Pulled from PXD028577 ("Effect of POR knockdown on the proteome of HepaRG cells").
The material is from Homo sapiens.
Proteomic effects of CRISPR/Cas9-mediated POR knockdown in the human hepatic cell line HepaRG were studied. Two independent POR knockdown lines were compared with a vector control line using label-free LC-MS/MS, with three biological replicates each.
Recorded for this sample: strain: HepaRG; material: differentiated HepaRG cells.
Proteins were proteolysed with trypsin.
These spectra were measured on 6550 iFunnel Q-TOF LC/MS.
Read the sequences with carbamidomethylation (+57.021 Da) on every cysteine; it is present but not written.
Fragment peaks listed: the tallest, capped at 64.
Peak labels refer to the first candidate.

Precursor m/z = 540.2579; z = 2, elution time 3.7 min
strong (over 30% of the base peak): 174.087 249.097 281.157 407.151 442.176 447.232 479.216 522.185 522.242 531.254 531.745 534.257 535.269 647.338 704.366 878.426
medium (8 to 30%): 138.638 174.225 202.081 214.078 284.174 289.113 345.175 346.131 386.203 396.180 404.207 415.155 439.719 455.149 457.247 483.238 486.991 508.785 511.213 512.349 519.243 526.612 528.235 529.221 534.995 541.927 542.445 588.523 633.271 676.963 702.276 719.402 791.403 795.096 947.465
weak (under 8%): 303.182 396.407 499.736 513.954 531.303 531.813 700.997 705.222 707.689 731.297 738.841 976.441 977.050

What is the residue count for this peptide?
Residues: 11.

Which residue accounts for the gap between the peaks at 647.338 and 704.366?
Observed difference: 57.028. Matching residue: glycine (G). Residue mass: 57.021.

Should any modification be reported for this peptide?
The answer is no.

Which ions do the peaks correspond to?
531.254 → precursor-H2O++
447.232 → y4
531.745 → precursor-NH3++
174.087 → a2
878.426 → y9
534.257 → y5
704.366 → y7
647.338 → y6
439.719 → y9++
633.271 → b7
415.155 → b5-H2O
483.238 → y10++
528.235 → b6-H2O
202.081 → b2
529.221 → b6-NH3
947.465 → y10-H2O
791.403 → y8
345.175 → int. SSGI
289.113 → b3
303.182 → y2

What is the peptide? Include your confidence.
1. NSSSGISGSQR: 99%

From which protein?
Serine protease HTRA2, mitochondrial (HTRA2, O43464), residues 349 to 359.

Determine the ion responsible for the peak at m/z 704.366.
The peak at m/z 704.366 is assigned to y7, which represents the last 7 residues (GISGSQR), charge 1+.

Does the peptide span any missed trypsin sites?
No missed sites.